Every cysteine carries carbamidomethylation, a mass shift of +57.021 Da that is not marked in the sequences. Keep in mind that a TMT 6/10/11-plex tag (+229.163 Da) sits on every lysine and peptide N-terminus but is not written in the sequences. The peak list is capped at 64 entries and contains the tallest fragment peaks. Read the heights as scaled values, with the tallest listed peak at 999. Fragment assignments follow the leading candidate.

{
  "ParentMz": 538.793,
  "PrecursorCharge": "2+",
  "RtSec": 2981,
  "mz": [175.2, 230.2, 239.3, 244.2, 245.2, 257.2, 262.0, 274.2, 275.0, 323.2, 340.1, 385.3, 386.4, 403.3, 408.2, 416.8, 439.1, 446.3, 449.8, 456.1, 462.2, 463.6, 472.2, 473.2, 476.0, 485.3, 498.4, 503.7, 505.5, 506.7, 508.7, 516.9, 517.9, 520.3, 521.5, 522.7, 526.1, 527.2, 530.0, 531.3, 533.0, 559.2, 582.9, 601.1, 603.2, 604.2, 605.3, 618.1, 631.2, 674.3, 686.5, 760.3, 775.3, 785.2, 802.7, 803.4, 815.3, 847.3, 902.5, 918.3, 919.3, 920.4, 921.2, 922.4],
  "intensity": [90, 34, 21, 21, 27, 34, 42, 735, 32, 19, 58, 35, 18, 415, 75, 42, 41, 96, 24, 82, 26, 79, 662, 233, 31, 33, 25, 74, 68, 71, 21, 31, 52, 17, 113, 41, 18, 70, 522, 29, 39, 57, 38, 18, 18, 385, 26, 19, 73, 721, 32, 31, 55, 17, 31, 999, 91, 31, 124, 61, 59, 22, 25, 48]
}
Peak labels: 803.4 (b5), 274.2 (y2), 674.3 (b4), 530.0 (precursor-H2O++), 403.3 (y3), 902.5 (b6), 446.3 (b2), 175.2 (y1), 385.3 (y3-H2O), 257.2 (y2-NH3), 760.3 (y6)
Putative IDs:
1. SEIDEVR	99%
Modifications: only the fixed ones; Calculated mass: 1075.5712 Da; Explained intensity: 53%; Backbone bonds with an ion: 5 of 6; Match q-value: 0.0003; Source protein: Vesicle-associated membrane protein 7B (PAPYR_5991, A0ABQ8UK34); Organism: Paratrimastix pyriformis

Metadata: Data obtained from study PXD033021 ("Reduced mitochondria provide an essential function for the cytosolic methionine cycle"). Source organism: Paratrimastix pyriformis. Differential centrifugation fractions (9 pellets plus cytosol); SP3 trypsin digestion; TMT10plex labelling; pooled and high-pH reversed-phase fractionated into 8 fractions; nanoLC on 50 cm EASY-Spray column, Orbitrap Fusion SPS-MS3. The sample: material: cells; tmt channels: differential centrifugation subcellular fractions (LOPIT). The peptides come from proteins digested with trypsin. Mass spectrometer Orbitrap Fusion, fragmentation CID. Expect fragment mass errors of up to 0.5 m/z.